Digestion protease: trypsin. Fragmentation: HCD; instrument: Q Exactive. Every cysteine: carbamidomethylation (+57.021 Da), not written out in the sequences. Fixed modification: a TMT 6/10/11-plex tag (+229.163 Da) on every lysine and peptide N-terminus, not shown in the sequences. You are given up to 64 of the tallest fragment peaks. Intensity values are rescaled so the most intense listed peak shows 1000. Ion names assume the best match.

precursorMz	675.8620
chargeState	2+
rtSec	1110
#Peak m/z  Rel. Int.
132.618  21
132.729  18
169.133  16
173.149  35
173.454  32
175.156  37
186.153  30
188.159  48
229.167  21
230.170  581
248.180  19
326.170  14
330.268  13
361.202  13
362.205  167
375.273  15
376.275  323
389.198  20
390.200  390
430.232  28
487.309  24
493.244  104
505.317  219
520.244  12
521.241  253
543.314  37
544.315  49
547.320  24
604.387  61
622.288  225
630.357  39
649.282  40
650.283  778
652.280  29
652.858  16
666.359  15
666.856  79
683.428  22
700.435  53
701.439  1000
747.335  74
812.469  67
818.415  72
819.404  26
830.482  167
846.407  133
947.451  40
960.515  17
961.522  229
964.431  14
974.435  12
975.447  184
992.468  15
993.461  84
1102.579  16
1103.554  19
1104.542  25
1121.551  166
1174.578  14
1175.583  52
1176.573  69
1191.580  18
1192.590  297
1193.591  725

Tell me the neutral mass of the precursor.
Evaluating 2 × (m/z − 1.00728) gives 1349.709 Da.

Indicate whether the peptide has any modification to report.
No, there is none to report.

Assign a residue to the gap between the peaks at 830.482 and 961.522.
Peak-to-peak difference 131.040; matches methionine (M), residue mass 131.040.

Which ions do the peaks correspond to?
* 701.439 = y4
* 650.283 = b3
* 230.170 = intact tag
* 390.200 = b1
* 376.275 = y1
* 521.241 = b2
* 961.522 = y6
* 622.288 = a3
* 505.317 = y2
* 975.447 = b6
* 362.205 = a1
* 830.482 = y5
* 846.407 = b5
* 493.244 = a2
* 666.856 = prec-H2O(2+)
* 747.335 = b4
* 818.415 = a5
* 812.469 = y5-H2O
* 604.387 = y3
* 947.451 = a6
* 487.309 = y2-H2O
* 683.428 = y4-H2O
* 326.170 = internal EPV

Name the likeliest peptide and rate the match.
* CMEPVEK	0.99

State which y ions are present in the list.
y1, y2, y3, y4, y5 and y6.